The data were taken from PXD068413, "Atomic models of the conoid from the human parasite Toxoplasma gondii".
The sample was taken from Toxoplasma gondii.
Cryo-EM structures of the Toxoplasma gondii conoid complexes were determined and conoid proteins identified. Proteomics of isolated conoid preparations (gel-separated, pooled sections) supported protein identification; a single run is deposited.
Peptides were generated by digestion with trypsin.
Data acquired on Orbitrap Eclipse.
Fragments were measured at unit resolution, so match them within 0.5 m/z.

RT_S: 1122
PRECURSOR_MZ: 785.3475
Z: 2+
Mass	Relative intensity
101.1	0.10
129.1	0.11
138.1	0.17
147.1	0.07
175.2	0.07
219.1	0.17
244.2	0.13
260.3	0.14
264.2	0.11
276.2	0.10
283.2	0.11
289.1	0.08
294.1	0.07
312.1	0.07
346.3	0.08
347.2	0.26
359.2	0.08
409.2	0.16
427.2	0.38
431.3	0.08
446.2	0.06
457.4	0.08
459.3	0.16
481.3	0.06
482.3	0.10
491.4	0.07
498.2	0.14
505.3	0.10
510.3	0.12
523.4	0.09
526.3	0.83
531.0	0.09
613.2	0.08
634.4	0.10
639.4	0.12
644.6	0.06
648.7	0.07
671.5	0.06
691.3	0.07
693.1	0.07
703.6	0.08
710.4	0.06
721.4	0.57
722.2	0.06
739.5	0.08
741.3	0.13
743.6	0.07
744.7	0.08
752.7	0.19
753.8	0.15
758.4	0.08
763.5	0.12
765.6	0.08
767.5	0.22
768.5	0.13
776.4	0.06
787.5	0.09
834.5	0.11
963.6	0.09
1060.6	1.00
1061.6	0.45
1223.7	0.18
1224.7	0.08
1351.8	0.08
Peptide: AM(ox)QYPEAEETQTR, probability 0.99
Monoisotopic mass: 1568.6777 Da
Error: +1.8 ppm
Share of listed intensity explained: 35%
Bond coverage: 10 of 12
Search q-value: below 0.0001
Protein match: PCI domain-containing protein (TGME49_292220, S8G8Q2)
Position in protein: 514-526
Protein's organism: Toxoplasma gondii
Ions assigned: y9 at 1060.6, y9 isotope at 1061.6, b3 at 347.2, y10 at 1223.7, b2 at 219.1, b4 at 510.3, y6 at 763.5, y7 at 834.5, a4 at 482.3, y5 at 634.4, y2 at 276.2, y4 at 505.3, y8 at 963.6, y9^2 at 531.0, y10 isotope at 1224.7, y11 at 1351.8, y1 at 175.2, precursor-H2O^2 at 776.4